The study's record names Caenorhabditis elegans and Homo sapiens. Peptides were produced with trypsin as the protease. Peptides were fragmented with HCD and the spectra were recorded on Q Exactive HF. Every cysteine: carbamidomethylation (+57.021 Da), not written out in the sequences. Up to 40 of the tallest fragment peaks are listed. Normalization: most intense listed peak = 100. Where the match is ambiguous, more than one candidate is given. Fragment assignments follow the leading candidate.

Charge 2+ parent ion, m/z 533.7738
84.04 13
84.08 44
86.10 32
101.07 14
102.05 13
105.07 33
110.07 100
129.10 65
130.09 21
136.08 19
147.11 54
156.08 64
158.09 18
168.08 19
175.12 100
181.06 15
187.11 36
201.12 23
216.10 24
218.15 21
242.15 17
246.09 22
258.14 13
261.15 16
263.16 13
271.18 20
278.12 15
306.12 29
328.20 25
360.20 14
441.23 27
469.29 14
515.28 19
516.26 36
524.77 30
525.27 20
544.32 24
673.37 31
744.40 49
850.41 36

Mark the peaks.
y1 +R at 175.12 | y3 +AN at 360.20 | y5 +AI at 544.32 | y6 +E at 673.37 | y7 +A at 744.40 | y8^2 +H at 441.23 | b2-H2O at 168.08 | b3-NH3 at 306.12 | a1 at 101.07 | a2 at 158.09 | p-H2O^2 at 524.77 | p-NH3^2 at 525.27 | imm E-H2O at 84.04 | imm L/I at 86.10 | imm E at 102.05 | imm H at 110.07

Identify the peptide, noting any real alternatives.
QGHAEAIANR
Chance of being right: 0.99

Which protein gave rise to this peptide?
Vinculin (deb-1, P19826, Caenorhabditis elegans), residues 301 to 310.